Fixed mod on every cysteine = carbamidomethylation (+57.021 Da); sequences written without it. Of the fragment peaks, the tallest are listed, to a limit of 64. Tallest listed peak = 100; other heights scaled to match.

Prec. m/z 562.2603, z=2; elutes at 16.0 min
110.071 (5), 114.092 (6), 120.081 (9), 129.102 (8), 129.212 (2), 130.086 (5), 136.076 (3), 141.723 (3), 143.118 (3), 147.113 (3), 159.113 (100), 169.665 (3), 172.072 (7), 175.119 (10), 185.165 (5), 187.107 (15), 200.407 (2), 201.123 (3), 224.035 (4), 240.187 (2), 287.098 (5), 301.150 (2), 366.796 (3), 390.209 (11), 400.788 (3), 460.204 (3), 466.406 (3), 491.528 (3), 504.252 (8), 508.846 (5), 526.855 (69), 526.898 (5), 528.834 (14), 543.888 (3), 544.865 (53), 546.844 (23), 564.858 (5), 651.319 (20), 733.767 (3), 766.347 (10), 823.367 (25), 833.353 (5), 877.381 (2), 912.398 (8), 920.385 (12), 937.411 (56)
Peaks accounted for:
mz,ion
175.119,y1 +R
390.209,y4 +GSA
504.252,y5 +N
651.319,y6 +F
766.347,y7 +D
823.367,y8 +G
937.411,y9 +N
187.107,b2 +SV
301.150,b3 +N
920.385,y9-NH3
460.204,y9-H2O++
159.113,a2
172.072,NG internal
287.098,NGD internal
120.081,Imm-F
Likeliest peptide: SVNGDFNGSAR, firm
Elemental formula: C45H70N16O18
Share of listed intensity explained: 53%
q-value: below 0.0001
Measured neutral mass: 1122.506 Da
Order not fixed by the main ion series: S1-V2, G8-A10

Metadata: Experimental condition: organism: Arabidopsis thaliana; strain: Col-0; material: purified chloroplasts from rosette leaves; time: about 9 weeks after sowing; medium: potting mix, short day (10 h light); extract: PreOmics iST lysis, S-trap tryptic digest. The protein sample was treated with trypsin for digestion. The instrument in this experiment was Q Exactive HF; ions were fragmented by HCD.